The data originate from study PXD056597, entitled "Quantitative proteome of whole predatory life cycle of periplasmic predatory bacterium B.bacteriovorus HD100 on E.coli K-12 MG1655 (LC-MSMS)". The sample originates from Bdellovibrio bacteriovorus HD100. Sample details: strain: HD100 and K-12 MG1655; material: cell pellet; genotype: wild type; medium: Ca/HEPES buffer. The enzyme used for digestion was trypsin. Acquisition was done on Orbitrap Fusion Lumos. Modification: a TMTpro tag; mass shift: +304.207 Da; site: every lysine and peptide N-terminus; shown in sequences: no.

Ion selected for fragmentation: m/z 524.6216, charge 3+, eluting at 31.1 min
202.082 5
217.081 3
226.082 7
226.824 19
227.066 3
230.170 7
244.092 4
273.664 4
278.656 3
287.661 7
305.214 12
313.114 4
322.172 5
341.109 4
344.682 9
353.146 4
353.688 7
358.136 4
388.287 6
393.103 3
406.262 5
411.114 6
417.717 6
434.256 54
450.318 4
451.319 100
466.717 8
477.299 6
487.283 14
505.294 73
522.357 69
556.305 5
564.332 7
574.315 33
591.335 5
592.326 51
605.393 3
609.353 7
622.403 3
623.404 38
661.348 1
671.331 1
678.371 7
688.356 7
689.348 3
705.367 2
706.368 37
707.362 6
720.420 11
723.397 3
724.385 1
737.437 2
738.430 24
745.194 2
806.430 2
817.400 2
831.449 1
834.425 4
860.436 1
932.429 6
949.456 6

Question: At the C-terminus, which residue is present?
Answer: It is lysine (K).

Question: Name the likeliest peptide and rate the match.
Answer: EASNQDTAK, almost certain, 99%

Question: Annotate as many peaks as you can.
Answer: 202.08 int(SN); 217.08 int(DT); 244.09 int(QD); 305.21 intact tag; 358.14 int(NQD); 406.26 a1+; 434.26 b1+; 451.32 y1+; 477.30 a2+; 487.28 b2-H2O+; 505.29 b2+; 522.36 y2+; 564.33 a3+; 574.32 b3-H2O+; 592.33 b3+; 605.39 y3-H2O+; 623.40 y3+; 678.37 a4+; 688.36 b4-H2O+; 689.35 b4-NH3+; 706.37 b4+; 720.42 y4-H2O+; 738.43 y4+; 806.43 a5+; 817.40 b5-NH3+; 834.43 b5+; 932.43 b6-NH3+; 949.46 b6+

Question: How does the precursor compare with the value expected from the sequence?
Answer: Calc. m/z 524.6222, error -1.2 ppm.

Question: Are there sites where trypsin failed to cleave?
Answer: No.

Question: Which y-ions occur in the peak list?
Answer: y1, y2, y3 and y4.